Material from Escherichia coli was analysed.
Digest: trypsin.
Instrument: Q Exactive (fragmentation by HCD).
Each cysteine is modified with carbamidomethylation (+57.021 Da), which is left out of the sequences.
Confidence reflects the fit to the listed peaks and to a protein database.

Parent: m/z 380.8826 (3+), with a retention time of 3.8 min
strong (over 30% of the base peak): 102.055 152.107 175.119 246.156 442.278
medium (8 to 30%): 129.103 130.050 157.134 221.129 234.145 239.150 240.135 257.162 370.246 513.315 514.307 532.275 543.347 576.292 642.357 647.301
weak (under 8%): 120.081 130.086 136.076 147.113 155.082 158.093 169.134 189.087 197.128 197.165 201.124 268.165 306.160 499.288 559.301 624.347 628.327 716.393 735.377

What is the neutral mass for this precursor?
Neutral mass: 1139.626 Da; formula: (m/z − 1.00728) × 3.

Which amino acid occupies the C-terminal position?
Arginine, R.

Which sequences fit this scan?
  KQLEEAK(cr)AR (0.99)

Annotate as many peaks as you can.
102.055 (immonium E), 120.081 (b2-H2O²⁺), 158.093 (y1-NH3), 175.119 (y1), 239.150 (b2-H2O), 240.135 (b2-NH3), 246.156 (y2), 257.162 (b2), 268.165 (int AK(cr)), 370.246 (b3), 442.278 (y3), 499.288 (b4), 513.315 (y4), 624.347 (y5-H2O), 628.327 (b5), 642.357 (y5)

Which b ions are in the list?
b2, b3, b4 and b5.

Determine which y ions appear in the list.
y1, y2, y3, y4 and y5.